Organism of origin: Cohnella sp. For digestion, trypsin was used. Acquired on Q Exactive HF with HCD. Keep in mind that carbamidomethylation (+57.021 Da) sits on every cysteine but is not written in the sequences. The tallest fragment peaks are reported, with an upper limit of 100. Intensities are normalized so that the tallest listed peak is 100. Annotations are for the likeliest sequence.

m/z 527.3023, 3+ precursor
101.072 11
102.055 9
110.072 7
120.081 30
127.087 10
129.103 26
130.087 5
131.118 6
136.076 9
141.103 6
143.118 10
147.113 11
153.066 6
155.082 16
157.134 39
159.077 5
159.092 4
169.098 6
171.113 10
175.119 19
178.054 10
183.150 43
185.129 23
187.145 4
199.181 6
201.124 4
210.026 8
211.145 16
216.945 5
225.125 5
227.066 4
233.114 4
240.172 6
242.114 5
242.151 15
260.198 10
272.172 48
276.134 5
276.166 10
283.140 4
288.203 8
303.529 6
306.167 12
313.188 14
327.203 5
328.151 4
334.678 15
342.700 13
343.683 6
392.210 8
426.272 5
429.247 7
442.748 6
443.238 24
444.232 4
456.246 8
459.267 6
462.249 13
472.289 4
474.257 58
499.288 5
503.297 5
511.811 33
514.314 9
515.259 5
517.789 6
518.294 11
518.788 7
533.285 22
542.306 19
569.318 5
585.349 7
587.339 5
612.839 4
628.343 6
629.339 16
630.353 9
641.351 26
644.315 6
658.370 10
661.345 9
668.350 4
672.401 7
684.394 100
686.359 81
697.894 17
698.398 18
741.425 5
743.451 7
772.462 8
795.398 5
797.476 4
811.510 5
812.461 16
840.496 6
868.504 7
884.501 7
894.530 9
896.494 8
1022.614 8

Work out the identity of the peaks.
y1 = 147.113, y4 = 474.257, y5 = 587.339, y6 = 684.394, y6^2 = 342.700, y7 = 797.476, y8 = 894.530, b5 = 443.238, b6 = 542.306, b7 = 629.339, b8 = 686.359, b8^2 = 343.683, b9^2 = 392.210, b10 = 896.494, y1-H2O = 129.103, y1-NH3 = 130.087, y4-H2O = 456.246, b7-H2O^2 = 306.167, b8-H2O = 668.350, b8-H2O^2 = 334.678, a6 = 514.314, a10 = 868.504, internal-SGP = 242.114, internal-PTE = 328.151, imm(E) = 102.055

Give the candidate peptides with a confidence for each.
RTGAGVSGPIPLPTEK
Conf.: 99%

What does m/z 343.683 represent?
The peak at m/z 343.683 comes from b8^2, that is, the first 8 residues (RTGAGVSG), charge 2+.

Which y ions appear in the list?
y1, y4, y5, y6, y7 and y8.

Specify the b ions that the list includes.
b5, b6, b7, b8, b9 and b10.

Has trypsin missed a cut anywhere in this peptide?
1 in total, after R1.